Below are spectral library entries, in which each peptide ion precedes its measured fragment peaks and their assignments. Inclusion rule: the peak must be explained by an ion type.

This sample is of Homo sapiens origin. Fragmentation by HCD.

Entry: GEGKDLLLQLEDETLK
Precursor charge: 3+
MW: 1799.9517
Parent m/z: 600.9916
	129.102(133) (y1-H2O)
	130.086(53) (y1-NH3)
	147.113(93) (y1)
	159.076(113) (a2)
	186.124(59) (GK internal)
	187.072(140) (b2)
	187.144(59) (TL-CO internal)
	197.129(68) (TL-H2O internal)
	199.181(40) (LL-CO internal)
	201.123(65) (DL-CO internal)
	215.140(68) (TL internal)
	225.123(74) (LE-H2O internal)
	227.175(49) (LL internal)
	229.118(79) (DL internal)
	242.150(186) (LQ internal)
	243.134(52) (LE internal)
	260.197(61) (y2)
	342.203(76) (DLL internal)
	361.243(84) (y3)
	372.188(53) (b4)
	414.237(54) (GKDL internal)
	455.286(37) (DLLL internal)
	472.280(52) (y4-H2O)
	477.765(43) (b9²⁺)
	479.249(102) (y8-H2O²⁺)
	487.214(43) (b5)
	490.288(115) (y4)
	605.315(380) (y5)
	685.390(44) (a7)
	713.383(1000) (b7)
	716.340(99) (y6-H2O)
	734.357(755) (y6)
	808.459(104) (b8-H2O)
	826.467(323) (b8)
	847.441(867) (y7)
	954.530(284) (b9)
	957.490(64) (y8-H2O)
	958.475(288) (y8-NH3)
	975.503(215) (y8)
Probability correct: 0.99

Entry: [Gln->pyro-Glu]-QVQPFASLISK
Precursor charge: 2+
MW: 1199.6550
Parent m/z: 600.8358
	101.071(1000) (imm Q)
	120.081(471) (imm F)
	129.102(183) (y1-H2O)
	130.086(91) (y1-NH3)
	147.113(162) (y1)
	173.128(36) (SL-CO internal)
	183.113(802) (a2)
	193.097(33) (b2-H2O)
	201.124(118) (SL internal)
	211.108(362) (b2)
	216.134(43) (y2-H2O)
	217.134(464) (PF-CO internal)
	228.134(175) (VQ internal)
	234.145(516) (y2)
	245.129(261) (PF internal)
	254.150(105) (ASL-H2O internal)
	272.160(45) (ASL internal)
	311.172(45) (a3)
	316.166(240) (PFA internal)
	339.167(383) (b3)
	347.229(155) (y3)
	403.199(180) (PFAS internal)
	431.756(158) (y8²⁺)
	436.221(25) (b4)
	460.310(36) (y4)
	486.778(93) (y9-H2O²⁺)
	516.282(227) (PFASL internal)
	547.344(195) (y5)
	583.291(34) (b5)
	618.381(324) (y6)
	629.365(77) (PFASLI internal)
	765.452(260) (y7)
	862.504(566) (y8)
Probability correct: 0.99

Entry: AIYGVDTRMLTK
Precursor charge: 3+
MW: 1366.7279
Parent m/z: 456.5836
	104.053(72) (imm M)
	116.071(42) (y2-NH3²⁺)
	129.102(328) (y1-H2O)
	130.086(193) (y1-NH3)
	136.076(670) (imm Y)
	147.113(298) (y1)
	157.097(30) (GV internal)
	157.134(1000) (a2)
	185.129(215) (b2)
	193.097(55) (YG-CO internal)
	221.093(152) (YG internal)
	230.151(34) (y2-H2O)
	248.161(133) (y2)
	375.222(178) (y6²⁺)
	432.736(40) (y7²⁺)
	435.189(40) (YGVD internal)
	482.269(57) (y8²⁺)
	501.773(26) (y9-H2O²⁺)
	502.279(35) (TRML internal)
	510.780(310) (y9²⁺)
	583.306(51) (y10-H2O²⁺)
	592.309(581) (y10²⁺)
	749.434(163) (y6)
	846.444(31) (y7-H2O)
	864.464(201) (y7)
	963.533(40) (y8)
	1020.548(168) (y9)
Probability correct: 0.99